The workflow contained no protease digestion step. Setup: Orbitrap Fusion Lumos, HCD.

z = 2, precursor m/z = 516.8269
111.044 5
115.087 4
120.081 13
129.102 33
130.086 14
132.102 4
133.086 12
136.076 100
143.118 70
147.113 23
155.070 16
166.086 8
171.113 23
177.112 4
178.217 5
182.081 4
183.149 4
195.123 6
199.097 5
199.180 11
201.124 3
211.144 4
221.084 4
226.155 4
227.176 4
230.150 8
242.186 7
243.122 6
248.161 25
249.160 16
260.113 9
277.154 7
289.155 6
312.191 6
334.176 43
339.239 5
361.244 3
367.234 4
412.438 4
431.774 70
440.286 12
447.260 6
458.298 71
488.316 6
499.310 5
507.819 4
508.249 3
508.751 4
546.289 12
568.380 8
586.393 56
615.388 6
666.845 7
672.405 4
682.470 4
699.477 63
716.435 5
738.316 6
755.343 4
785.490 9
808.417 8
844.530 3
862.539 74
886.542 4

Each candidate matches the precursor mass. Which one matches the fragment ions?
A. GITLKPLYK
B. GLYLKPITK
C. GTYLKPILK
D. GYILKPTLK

Which one? B, GLYLKPITK.

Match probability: 99%
Peaks accounted for: 129.102 = y1-H2O, 130.086 = y1-NH3, 136.076 = immonium Y, 143.118 = a2, 147.113 = y1, 171.113 = b2, 183.149 = int PI-CO, 211.144 = int PI, 226.155 = int KP, 230.150 = y2-H2O, 242.186 = int LK, 248.161 = y2, 249.160 = int LY-CO, 277.154 = int LY, 312.191 = int PIT, 334.176 = b3, 339.239 = int LKP, 361.244 = y3, 431.774 = y7^2, 440.286 = y4-H2O, 447.260 = b4, 458.298 = y4, 488.316 = y8^2, 507.819 = p-H2O^2, 568.380 = y5-H2O, 586.393 = y5, 672.405 = b6, 699.477 = y6, 785.490 = b7, 844.530 = y7-H2O, 862.539 = y7, 886.542 = b8